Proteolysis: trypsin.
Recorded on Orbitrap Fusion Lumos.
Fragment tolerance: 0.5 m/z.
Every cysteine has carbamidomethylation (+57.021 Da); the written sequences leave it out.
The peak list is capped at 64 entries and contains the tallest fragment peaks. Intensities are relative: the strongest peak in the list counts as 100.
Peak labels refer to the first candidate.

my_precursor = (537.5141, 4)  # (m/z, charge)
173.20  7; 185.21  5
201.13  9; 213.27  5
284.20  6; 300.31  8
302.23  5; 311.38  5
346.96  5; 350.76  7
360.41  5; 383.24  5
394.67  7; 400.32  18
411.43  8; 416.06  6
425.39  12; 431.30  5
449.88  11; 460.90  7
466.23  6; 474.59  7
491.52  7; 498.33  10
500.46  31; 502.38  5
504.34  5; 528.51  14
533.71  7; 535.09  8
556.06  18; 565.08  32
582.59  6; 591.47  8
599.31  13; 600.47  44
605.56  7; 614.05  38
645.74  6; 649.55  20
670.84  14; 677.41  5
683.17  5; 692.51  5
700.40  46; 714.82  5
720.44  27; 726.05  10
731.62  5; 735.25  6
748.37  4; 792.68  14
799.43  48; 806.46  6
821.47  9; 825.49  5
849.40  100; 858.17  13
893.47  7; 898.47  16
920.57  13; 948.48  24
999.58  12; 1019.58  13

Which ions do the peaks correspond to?
y4 498.33, y5 +T 599.31, y5 2+ 300.31, y6 +T 700.40, y6 2+ 350.76, y7 +V 799.43, y7 2+ 400.32, y8 +V 898.47, y8 2+ 449.88, y9 +T 999.58, y9 2+ 500.46, y10 2+ +E 565.08, y11 2+ +A 600.47, b4 502.38, b6 +FA 720.44, b7 +E 849.40, b7 2+ 425.39, b8 +V 948.48, b9 +A 1019.58, b15 2+ 825.49, y10-H2O 2+ 556.06, y11-H2O 2+ 591.47, a7 821.47, b17-H2O 2+ or a8 920.57

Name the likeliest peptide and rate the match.
TDREFAEVAETVVTTHADR [firm, 99%]

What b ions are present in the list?
b4, b6, b7, b8, b9 and b15.

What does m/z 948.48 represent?
m/z 948.48: b8, the first 8 residues (TDREFAEV), charge 1+.